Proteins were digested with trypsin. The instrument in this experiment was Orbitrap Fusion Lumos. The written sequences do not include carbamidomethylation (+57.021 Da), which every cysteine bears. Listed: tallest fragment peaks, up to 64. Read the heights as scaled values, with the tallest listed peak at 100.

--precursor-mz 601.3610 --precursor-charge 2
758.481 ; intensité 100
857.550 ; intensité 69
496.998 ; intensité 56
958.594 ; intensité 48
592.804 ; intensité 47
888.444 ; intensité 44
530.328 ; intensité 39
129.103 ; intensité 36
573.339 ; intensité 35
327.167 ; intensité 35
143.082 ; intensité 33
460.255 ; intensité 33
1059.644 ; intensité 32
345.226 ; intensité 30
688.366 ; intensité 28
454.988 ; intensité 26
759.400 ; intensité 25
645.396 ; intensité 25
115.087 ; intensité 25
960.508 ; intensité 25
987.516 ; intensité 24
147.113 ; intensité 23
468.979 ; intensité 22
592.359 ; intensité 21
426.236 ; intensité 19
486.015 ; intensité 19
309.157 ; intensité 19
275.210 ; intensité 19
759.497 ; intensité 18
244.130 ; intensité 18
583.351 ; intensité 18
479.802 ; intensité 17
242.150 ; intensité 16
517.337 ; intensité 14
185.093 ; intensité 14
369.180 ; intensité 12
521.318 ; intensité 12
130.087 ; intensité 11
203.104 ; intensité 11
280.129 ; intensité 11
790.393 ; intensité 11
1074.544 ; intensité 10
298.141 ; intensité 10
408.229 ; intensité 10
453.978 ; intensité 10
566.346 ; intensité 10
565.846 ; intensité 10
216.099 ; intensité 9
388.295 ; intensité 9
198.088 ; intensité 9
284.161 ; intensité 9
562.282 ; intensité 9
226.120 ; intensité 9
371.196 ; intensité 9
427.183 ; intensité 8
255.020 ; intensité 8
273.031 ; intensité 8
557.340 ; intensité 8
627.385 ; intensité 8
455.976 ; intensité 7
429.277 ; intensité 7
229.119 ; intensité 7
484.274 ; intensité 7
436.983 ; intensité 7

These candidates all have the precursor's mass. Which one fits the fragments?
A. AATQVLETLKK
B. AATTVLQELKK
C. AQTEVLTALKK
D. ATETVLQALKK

Selected: B, AATTVLQELKK.

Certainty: 99%
Ions assigned: a(2) = 115.09, y(1)-H2O = 129.10, y(1)-NH3 = 130.09, b(2) = 143.08, y(1) = 147.11, internal-TT-H2O = 185.09, internal-TT = 203.10, b(3)-H2O = 226.12, internal-LQ = 242.15, b(3) = 244.13, y(2) = 275.21, b(4)-H2O = 327.17, internal-LQE = 371.20, y(3) = 388.30, b(5)-H2O = 426.24, y(7)^2 = 429.28, y(8)^2 = 479.80, y(4) = 517.34, y(9)-H2O^2 = 521.32, y(9)^2 = 530.33, y(10)^2 = 565.85, y(10)^2 isotope = 566.35, p-H2O^2 = 592.36, y(5)-H2O = 627.39, y(5) = 645.40, y(6) = 758.48, y(7) = 857.55, y(8) = 958.59, y(9) = 1059.64